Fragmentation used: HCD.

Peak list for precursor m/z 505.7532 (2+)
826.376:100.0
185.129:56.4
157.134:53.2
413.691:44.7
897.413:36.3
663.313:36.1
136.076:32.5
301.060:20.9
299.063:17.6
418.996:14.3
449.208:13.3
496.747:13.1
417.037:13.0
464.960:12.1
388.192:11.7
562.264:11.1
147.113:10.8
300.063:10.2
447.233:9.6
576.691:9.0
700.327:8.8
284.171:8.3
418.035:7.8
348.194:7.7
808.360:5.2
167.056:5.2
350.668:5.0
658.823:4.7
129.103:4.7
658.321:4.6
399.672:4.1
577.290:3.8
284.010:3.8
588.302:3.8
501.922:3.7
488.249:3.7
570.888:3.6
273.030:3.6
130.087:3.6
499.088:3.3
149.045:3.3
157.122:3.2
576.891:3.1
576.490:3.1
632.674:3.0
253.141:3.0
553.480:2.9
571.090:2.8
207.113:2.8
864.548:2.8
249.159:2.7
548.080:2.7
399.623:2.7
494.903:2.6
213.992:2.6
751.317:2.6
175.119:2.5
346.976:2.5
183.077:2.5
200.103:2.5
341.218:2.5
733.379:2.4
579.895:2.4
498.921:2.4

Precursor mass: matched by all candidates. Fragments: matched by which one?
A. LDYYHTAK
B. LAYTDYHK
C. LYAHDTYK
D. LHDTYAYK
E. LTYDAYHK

The answer is B, LAYTDYHK.

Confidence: 99%
Fragment annotation:
129.103	y_1-H2O
130.087	y_1-NH3
136.076	Y immonium
147.113	y_1
157.134	a_2
185.129	b_2
284.171	y_2
348.194	b_3
413.691	y_6++
447.233	y_3
449.208	y_7++
496.747	prec-H2O++
562.264	y_4
663.313	y_5
808.360	y_6-H2O
826.376	y_6
897.413	y_7